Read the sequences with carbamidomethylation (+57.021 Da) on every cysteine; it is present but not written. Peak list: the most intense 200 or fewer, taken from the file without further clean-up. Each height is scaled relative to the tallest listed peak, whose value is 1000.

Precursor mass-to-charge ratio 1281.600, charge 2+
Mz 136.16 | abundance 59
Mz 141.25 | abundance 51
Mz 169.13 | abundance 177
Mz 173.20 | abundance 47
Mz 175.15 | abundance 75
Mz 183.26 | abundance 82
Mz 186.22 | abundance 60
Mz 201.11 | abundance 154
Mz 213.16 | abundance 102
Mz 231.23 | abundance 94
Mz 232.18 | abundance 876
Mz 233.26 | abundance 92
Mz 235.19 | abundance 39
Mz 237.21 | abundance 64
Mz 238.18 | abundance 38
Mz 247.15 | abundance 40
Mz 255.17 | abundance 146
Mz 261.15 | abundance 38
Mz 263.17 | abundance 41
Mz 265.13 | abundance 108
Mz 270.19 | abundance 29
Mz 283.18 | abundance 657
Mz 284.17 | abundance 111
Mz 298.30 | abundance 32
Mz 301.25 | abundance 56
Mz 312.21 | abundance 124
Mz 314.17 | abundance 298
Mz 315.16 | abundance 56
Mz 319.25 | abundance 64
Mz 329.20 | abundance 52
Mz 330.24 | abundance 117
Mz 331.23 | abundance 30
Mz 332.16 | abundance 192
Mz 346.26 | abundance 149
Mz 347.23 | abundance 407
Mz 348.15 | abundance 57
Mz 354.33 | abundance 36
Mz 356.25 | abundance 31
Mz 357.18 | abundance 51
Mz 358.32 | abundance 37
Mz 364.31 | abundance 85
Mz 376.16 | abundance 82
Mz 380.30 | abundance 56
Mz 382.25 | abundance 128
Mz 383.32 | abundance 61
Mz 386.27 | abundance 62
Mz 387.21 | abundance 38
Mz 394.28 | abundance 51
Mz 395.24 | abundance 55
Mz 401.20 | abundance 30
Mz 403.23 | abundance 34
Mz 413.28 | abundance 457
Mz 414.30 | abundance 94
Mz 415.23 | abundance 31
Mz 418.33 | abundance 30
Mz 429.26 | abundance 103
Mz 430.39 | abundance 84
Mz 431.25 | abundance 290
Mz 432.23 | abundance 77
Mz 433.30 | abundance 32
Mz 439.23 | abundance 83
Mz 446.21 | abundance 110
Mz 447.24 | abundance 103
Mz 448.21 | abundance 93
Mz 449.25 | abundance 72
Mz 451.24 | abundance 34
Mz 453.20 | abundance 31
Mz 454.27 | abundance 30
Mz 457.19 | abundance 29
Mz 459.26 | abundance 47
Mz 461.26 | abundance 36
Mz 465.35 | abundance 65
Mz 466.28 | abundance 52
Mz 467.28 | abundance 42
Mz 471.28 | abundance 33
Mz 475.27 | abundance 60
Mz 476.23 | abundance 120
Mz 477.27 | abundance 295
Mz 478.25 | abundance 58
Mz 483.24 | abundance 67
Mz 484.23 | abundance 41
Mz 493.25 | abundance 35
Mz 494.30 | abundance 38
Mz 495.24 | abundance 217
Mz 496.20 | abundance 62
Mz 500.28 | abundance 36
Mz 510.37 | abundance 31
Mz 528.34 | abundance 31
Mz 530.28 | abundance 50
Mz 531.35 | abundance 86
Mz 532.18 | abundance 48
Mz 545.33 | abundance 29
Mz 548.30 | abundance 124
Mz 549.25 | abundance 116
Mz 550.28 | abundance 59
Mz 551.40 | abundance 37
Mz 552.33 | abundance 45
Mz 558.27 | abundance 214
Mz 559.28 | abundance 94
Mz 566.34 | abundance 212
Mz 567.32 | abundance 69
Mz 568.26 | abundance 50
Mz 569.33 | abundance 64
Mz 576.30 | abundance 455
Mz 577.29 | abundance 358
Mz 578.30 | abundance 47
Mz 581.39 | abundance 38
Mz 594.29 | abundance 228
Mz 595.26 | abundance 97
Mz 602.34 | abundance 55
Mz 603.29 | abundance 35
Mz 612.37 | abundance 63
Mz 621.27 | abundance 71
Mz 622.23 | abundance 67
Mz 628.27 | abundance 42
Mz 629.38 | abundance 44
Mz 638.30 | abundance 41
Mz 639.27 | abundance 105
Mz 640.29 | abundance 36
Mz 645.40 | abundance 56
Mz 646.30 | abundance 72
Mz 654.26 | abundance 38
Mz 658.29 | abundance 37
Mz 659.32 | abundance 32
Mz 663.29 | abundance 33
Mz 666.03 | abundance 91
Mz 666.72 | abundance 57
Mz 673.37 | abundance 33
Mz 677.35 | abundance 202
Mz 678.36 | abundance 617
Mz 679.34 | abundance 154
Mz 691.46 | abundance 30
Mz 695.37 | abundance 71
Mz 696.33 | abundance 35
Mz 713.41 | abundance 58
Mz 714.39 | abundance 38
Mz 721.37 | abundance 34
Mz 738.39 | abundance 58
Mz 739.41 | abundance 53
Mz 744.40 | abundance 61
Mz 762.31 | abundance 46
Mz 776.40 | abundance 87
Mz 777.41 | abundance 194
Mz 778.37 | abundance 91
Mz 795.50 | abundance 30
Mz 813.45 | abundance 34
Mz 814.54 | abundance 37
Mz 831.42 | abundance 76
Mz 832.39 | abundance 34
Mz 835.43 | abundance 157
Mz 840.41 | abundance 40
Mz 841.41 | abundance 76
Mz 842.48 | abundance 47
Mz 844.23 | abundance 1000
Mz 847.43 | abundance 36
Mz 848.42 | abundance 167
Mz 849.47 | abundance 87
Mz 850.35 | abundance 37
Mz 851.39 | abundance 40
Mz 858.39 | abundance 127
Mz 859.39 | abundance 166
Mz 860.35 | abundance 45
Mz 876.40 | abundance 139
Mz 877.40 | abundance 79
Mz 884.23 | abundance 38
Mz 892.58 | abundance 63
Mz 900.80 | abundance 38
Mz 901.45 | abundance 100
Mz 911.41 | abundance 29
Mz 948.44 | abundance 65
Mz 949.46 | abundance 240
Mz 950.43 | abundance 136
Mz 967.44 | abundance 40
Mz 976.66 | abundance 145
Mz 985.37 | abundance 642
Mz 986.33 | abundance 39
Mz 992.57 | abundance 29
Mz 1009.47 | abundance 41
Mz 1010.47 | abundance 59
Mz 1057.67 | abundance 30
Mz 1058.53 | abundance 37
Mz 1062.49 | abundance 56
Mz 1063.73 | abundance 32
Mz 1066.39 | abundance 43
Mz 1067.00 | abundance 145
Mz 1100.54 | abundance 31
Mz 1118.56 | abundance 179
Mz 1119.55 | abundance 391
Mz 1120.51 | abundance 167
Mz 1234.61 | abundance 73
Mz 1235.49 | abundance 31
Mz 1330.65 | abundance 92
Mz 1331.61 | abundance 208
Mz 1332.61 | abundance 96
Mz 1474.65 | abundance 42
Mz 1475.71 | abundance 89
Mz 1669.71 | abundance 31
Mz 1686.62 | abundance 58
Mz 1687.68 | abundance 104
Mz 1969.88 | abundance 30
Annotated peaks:
  175.15 y_1
  232.18 y_2
  347.23 y_3
  476.23 y_4
  577.29 y_5
  678.36 y_6
  777.41 y_7
  848.42 y_8
  949.46 y_9
  1062.49 y_10
  1119.55 y_11
  1234.61 y_12
  1331.61 y_13
  1475.71 y_15
  844.23 y_17^2
  985.37 y_20^2
  1067.00 y_21^2
  201.11 b_2
  330.24 b_3
  431.25 b_4
  594.29 b_5
  691.46 b_6
  762.31 b_7
  876.40 b_8
  329.20 y_3-18
  459.26 y_4-17
  831.42 y_8-17
  183.26 b_2-18
  312.21 b_3-18
  413.28 b_4-18
  576.30 b_5-18
  673.37 b_6-18
  744.40 b_7-18
  858.39 b_8-18
  859.39 b_8-17
  173.20 a_2
  403.23 a_4
  566.34 a_5
  663.29 a_6
  136.16 imm Y
  414.30 b_4-18 isotope
  432.23 b_4 isotope
  578.30 y_5 isotope
  595.26 b_5 isotope
  679.34 y_6 isotope
  778.37 y_7 isotope
  832.39 y_8-17 isotope
  849.47 y_8 isotope
  860.35 b_8-17 isotope
  877.40 b_8 isotope
  950.43 y_9 isotope
  1120.51 y_11 isotope
  1235.49 y_12 isotope
  1332.61 y_13 isotope
Best match: VTETYPANPNGSPDGITAVTTEN[Deamidated]GR, 98%
Modifications: deamidation on N23; Chemical formula: C107H168N30O43; Monoisotopic mass: 2561.1882 Da; Backbone bonds with an ion: 21 of 24; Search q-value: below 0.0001; Order not fixed by the main ion series: V1-T2, P9-N10, G11-S12

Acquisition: The sample: organism: Salmonella enterica serovar Typhimurium; material: cells; medium: M9CA medium with glucose. The peptides result from digestion with trypsin. Spectra from Orbitrap Fusion Lumos. Fragment m/z values are accurate only to about 0.5.